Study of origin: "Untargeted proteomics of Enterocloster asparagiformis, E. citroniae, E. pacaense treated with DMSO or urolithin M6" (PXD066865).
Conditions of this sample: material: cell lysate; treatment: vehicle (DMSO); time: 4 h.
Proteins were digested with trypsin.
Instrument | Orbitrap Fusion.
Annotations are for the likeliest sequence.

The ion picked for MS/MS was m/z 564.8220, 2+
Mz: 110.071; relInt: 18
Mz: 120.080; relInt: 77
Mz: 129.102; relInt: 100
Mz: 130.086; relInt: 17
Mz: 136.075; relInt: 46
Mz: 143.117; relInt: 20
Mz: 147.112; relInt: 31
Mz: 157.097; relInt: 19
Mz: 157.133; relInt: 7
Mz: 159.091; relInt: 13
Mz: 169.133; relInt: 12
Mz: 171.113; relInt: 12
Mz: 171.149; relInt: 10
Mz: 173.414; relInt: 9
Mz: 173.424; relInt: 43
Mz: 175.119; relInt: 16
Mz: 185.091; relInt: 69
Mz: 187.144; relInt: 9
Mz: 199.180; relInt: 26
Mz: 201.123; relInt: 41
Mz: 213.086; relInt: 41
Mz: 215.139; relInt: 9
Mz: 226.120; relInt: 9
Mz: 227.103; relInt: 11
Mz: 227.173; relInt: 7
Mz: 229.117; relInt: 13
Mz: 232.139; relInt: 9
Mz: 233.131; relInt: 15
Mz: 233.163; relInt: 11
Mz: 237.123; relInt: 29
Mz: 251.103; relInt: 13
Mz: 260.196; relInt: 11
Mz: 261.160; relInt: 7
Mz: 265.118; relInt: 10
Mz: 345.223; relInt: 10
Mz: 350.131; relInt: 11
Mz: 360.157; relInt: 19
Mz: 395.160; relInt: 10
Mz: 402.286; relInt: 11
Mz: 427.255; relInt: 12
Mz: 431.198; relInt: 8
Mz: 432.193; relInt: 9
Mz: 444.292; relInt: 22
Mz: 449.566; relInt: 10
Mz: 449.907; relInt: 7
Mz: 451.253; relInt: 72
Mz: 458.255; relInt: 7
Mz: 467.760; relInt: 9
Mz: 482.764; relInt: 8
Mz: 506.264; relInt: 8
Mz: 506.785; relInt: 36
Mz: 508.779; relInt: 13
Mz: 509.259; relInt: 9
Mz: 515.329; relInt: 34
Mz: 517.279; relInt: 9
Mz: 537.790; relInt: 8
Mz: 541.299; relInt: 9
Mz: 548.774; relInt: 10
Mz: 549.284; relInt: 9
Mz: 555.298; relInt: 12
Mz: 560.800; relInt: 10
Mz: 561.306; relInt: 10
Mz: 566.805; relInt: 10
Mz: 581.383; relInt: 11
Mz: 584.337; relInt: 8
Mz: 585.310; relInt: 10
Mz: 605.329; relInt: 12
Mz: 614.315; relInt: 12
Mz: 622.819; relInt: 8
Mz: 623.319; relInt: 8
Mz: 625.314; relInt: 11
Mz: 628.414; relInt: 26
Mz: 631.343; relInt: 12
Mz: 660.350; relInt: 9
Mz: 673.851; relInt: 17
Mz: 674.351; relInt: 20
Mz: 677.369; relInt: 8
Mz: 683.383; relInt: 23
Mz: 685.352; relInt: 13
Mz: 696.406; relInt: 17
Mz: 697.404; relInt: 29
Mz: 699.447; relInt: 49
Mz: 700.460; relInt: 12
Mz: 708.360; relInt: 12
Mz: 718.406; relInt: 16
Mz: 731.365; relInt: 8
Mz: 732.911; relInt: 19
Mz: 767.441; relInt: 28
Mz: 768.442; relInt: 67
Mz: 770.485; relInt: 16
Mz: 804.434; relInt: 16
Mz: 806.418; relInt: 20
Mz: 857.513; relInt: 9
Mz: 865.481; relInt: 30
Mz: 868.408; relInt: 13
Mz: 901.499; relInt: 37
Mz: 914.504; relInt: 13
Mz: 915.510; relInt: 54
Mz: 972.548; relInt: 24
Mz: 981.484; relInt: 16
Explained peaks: 129.10 (a2), 157.10 (b2), 175.12 (y1), 444.29 (y4), 515.33 (y5), 614.32 (b7), 628.41 (y6), 685.35 (b8), 699.45 (y7), 770.49 (y8), 857.51 (y9), 972.55 (y10)
Proposed sequence: GVDSAALAGVIR
Probability correct: 99%
Precursor mass error: -0.4 ppm; Matched intensity: 18%; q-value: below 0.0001; Protein match: Histidine--tRNA ligase (hisS, A0ABV1D508); Residues: 364-375; Organism: Enterocloster hominis; Order not shown by the fragments: G1-V2, G9-I11